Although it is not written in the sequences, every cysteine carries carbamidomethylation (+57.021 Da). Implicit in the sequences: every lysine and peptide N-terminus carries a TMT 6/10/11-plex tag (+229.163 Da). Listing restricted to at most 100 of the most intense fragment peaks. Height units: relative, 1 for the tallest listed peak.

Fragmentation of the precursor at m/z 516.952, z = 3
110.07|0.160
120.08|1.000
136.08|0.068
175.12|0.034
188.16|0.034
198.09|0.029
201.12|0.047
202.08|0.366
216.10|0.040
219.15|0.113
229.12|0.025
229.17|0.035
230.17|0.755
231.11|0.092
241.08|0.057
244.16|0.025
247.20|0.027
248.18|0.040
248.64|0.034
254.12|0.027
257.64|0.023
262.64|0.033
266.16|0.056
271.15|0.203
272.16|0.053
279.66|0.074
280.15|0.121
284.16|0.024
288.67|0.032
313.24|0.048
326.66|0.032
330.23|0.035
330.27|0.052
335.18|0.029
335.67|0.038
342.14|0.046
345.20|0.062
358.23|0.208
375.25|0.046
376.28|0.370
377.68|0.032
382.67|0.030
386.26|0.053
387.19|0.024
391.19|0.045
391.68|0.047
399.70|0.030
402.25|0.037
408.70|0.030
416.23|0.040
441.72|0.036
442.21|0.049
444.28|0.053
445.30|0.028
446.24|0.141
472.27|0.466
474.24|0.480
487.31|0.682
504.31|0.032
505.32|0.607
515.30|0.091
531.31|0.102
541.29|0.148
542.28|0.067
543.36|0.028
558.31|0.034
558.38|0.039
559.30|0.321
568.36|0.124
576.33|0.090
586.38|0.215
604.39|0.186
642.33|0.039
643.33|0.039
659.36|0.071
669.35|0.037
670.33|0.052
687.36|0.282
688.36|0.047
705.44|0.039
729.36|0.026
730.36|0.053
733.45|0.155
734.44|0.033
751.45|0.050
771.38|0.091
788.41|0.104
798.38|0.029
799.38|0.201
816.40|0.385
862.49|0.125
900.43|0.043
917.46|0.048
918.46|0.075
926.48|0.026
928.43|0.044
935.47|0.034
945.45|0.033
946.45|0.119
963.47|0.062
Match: no peptide assigned
Neutral mass: 1547.834 Da

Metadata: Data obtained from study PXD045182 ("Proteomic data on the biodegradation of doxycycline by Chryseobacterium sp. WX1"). The sample comes from Chryseobacterium sp. P567. Sample conditions: strain: WX1; material: cells; time: 24 h; medium: doxycycline degradation medium. Protease for the digest: trypsin. The spectra come from Orbitrap Exploris 480, and fragmentation was by HCD.